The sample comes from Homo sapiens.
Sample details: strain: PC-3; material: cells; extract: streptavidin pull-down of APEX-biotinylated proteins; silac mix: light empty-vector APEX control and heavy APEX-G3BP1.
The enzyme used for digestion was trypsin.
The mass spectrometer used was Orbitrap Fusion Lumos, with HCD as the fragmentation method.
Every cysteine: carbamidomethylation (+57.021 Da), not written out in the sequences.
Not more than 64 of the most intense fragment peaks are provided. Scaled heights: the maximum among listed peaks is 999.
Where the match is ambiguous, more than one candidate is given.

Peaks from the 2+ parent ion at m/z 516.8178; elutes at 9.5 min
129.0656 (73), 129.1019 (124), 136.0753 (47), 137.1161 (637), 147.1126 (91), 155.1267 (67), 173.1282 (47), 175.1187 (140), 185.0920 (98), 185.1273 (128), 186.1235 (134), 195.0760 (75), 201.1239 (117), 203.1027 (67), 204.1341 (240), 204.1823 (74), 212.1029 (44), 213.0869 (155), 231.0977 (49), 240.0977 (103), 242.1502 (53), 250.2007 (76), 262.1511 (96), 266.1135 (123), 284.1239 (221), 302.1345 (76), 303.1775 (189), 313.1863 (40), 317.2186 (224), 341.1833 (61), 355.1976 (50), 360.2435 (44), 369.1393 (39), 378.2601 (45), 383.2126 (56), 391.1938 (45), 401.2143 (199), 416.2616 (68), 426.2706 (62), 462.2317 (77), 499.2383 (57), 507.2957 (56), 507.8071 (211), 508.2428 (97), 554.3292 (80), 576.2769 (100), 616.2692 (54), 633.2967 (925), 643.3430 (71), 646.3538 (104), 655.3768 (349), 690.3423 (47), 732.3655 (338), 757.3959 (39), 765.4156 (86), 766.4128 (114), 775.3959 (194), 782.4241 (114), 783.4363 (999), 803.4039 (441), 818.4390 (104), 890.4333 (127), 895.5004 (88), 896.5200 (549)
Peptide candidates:
1. K[Label:13C(6)15N(2)]IQTQLQR[Label:13C(6)15N(4)] | very strong, 99%
Modified residues: a heavy SILAC label on K1 and a heavy SILAC label on R8 | Elemental formula: C31[13C]12H79N9[15N]6O13 | Theoretical neutral mass: 1031.6206 Da | Matched intensity: 26% | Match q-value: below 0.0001 | Organism: Homo sapiens
Fragment matches: 185.1273 = y_1 +R[Label:13C(6)15N(4)], 313.1863 = y_2 +Q, 426.2706 = y_3 +L, 554.3292 = y_4 +Q, 655.3768 = y_5 +T, 783.4363 = y_6 +Q, 896.5200 = y_7 +I, 250.2007 = b_2 +K[Label:13C(6)15N(2)]I, 378.2601 = b_3 +Q, 766.4128 = y_6-NH3, 383.2126 = y_6-H2O++